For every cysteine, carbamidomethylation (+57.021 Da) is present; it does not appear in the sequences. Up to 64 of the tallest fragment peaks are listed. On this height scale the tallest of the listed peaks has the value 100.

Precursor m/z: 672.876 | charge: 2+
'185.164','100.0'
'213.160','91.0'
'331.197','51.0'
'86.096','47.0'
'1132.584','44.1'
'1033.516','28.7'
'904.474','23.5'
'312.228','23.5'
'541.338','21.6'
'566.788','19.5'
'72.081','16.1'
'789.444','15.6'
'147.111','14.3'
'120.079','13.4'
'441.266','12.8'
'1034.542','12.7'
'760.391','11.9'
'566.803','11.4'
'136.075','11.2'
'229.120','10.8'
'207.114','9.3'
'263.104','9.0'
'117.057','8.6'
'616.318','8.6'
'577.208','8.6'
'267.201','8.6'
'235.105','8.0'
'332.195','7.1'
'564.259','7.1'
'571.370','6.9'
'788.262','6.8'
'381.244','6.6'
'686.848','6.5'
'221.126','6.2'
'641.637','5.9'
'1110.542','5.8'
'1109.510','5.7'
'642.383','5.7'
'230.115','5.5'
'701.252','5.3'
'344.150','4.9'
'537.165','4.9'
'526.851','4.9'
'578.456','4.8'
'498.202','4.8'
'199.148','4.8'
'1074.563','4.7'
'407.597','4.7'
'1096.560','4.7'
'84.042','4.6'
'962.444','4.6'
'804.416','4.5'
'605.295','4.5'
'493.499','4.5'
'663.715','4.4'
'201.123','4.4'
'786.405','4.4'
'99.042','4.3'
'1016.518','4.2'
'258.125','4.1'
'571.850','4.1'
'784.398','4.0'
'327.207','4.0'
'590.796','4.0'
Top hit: LVVEDFTPLPSK
Certainty: secure, 99%
Explained intensity: 67%; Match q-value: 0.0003; Protein match: UTP--glucose-1-phosphate uridylyltransferase (L484_007784, W9S3E1); Protein positions: 176-187
Peak annotations: 147.11 y1, 331.20 y3, 541.34 y5, 642.38 y6, 789.44 y7, 904.47 y8, 1033.52 y9, 1132.58 y10, 566.80 y10²⁺, 213.16 b2, 312.23 b3, 441.27 b4, 804.42 b7, 786.41 b7-H2O, 185.16 a2, 201.12 internal VE-CO, 229.12 internal VE, 263.10 internal DF, 72.08 V immonium, 86.10 L/I immonium, 120.08 F immonium

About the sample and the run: The sample derives from Morus alba. Sample conditions: material: suspension culture cells; extract: total protein, phenol extraction, tryptic digest. The sample was digested using trypsin. Mass spectrometer: 6550 iFunnel Q-TOF LC/MS. Fragmentation method: CID.